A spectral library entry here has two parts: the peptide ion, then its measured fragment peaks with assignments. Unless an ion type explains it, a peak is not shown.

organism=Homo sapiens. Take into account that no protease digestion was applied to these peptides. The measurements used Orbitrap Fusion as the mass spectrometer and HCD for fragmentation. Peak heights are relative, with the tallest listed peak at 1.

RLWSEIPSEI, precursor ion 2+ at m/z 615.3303
86.096 / 0.10 "L/I immonium"
102.055 / 0.04 "E immonium"
132.102 / 0.07 "y1"
157.097 / 0.03 "int PS-28"
159.092 / 0.01 "W immonium"
167.081 / 0.07 "int PS-18"
185.092 / 0.05 "int PS"
189.087 / 0.02 "int SE-28"
199.071 / 0.01 "int SE-18"
217.082 / 0.05 "int SE"
243.134 / 0.10 "y2-18"
253.166 / 0.03 "b2-17"
261.145 / 0.03 "y2"
270.193 / 0.01 "b2"
296.124 / 0.11 "int PSE-18"
314.135 / 0.09 "int PSE"
330.166 / 0.01 "y3-18"
348.177 / 0.02 "y3"
427.219 / 0.04 "y4-18"
441.745 / 0.02 "b7^2"
445.229 / 0.55 "y4"
456.272 / 0.02 "b3"
515.310 / 0.01 "a4"
525.293 / 0.01 "b4-18"
526.279 / 0.01 "b4-17"
540.778 / 0.09 "b9-18^2"
543.304 / 0.03 "b4"
549.783 / 0.07 "b9^2"
558.314 / 0.03 "y5"
606.325 / 0.05 "parent-18^2"
644.352 / 0.18 "a5"
654.336 / 0.01 "b5-18"
655.321 / 0.04 "b5-17"
672.346 / 0.48 "b5"
757.435 / 0.16 "a6"
785.430 / 1.00 "b6"
941.519 / 0.03 "a8"
951.504 / 0.04 "b8-18"
969.514 / 0.08 "b8"
1070.562 / 0.04 "a9"
1098.556 / 0.15 "b9"
Confidence: firm, 99%

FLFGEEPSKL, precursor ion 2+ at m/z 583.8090
84.044 / 0.03 "E-18 immonium"
84.081 / 0.21 "K-17 immonium"
86.096 / 0.26 "L/I immonium"
102.055 / 0.03 "E immonium"
120.081 / 0.93 "F immonium"
132.102 / 0.03 "y1"
157.097 / 0.02 "int PS-28"
177.103 / 0.02 "int FG-28"
185.092 / 0.05 "int PS"
187.071 / 0.04 "int GE"
198.124 / 0.03 "int SK-18"
205.097 / 0.07 "int FG"
216.134 / 0.14 "int SK"
227.103 / 0.02 "int EP"
233.165 / 0.67 "a2"
243.170 / 0.02 "y2-17"
260.197 / 0.12 "y2"
261.160 / 0.37 "b2"
313.187 / 0.22 "int PSK"
316.114 / 0.03 "int GEE"
334.140 / 0.04 "int FGE"
347.229 / 0.05 "y3"
408.228 / 0.05 "b3"
426.272 / 0.02 "y4-18"
442.230 / 0.02 "int EPSK"
444.282 / 0.35 "y4"
453.732 / 0.11 "y8^2"
463.182 / 0.04 "int FGEE"
518.258 / 0.03 "b9^2"
555.315 / 0.06 "y5-18"
573.324 / 0.07 "y5"
574.799 / 0.05 "parent-18^2"
594.292 / 0.03 "b5"
702.365 / 0.05 "y6"
723.335 / 0.07 "b6"
759.388 / 0.31 "y7"
888.444 / 0.04 "y8-18"
906.456 / 1.00 "y8"
1019.541 / 0.06 "y9"
1035.511 / 0.03 "b9"
Confidence: firm, 99%

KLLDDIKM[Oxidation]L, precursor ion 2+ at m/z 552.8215
84.081 / 1.00 "K-17 immonium"
86.096 / 0.37 "L/I immonium"
101.107 / 0.07 "a1"
132.102 / 0.04 "y1"
214.191 / 0.02 "a2"
215.139 / 0.15 "y2-64"
224.176 / 0.06 "b2-18"
225.160 / 0.03 "b2-17"
242.186 / 0.11 "b2"
261.126 / 0.02 "y2-18"
279.137 / 0.14 "y2"
327.276 / 0.02 "a3"
337.260 / 0.03 "b3-18"
342.202 / 0.02 "int LLD"
343.234 / 0.05 "y3-64"
344.145 / 0.19 "int LDD"
355.270 / 0.05 "b3"
389.221 / 0.02 "y3-18"
407.232 / 0.10 "y3"
456.318 / 0.02 "y4-64"
457.229 / 0.12 "int LLDD"
470.297 / 0.06 "b4"
487.272 / 0.05 "b8^2"
520.317 / 0.06 "y4"
520.822 / 0.19 "parent-64^2"
543.817 / 0.05 "parent-18^2"
544.312 / 0.05 "parent-17^2"
567.314 / 0.02 "b5-18"
568.300 / 0.04 "b5-17"
585.324 / 0.11 "b5"
635.342 / 0.04 "y5"
670.413 / 0.05 "a6"
686.371 / 0.03 "y6-64"
698.408 / 0.14 "b6"
732.359 / 0.03 "y6-18"
750.369 / 0.07 "y6"
799.455 / 0.06 "y7-64"
826.502 / 0.20 "b7"
845.446 / 0.03 "y7-18"
863.459 / 0.13 "y7"
912.538 / 0.05 "y8-64"
976.541 / 0.08 "y8"
Confidence: firm, 99%